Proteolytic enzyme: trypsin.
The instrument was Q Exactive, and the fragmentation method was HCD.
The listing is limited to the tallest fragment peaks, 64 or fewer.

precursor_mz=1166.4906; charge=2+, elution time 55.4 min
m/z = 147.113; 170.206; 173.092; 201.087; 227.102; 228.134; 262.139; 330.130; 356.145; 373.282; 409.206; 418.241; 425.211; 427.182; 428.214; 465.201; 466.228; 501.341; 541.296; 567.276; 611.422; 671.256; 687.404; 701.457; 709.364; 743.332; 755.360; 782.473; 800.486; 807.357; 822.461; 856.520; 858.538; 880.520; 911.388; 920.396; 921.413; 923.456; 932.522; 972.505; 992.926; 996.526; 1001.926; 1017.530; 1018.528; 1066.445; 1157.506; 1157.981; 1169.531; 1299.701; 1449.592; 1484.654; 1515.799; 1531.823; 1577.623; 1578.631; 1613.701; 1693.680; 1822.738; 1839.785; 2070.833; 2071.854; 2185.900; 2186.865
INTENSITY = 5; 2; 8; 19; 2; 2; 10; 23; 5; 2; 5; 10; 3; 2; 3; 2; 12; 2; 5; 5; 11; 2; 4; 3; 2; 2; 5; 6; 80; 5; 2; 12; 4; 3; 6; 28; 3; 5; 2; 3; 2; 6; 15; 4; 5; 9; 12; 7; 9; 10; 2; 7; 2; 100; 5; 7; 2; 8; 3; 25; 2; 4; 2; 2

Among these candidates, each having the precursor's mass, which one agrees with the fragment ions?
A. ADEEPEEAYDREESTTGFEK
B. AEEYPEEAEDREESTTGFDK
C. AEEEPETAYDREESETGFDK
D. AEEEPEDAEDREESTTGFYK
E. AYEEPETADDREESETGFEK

AEEYPEEAEDREESTTGFDK, choice B. Count the b and y ions that match: 3 for A, 18 for B, 11 for C, 6 for D and 6 for E.

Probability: 0.99
Fragment annotation: y1 at 147.113; y2 at 262.139; y3 at 409.206; y4 at 466.228; y5 at 567.276; y7 at 755.360; y10 at 1169.531; y13 at 1484.654; y14 at 1613.701; y14++ at 807.357; y16 at 1839.785; y16++ at 920.396; y17++ at 1001.926; y18++ at 1066.445; b2 at 201.087; b3 at 330.130; b13 at 1577.623; b18 at 2070.833; y16-NH3 at 1822.738; y16-H2O++ at 911.388; y17-H2O++ at 992.926; a2 at 173.092; p-NH3++ at 1157.981; PE internal at 227.102; PEE internal at 356.145; PEEA internal at 427.182; b13 isotope at 1578.631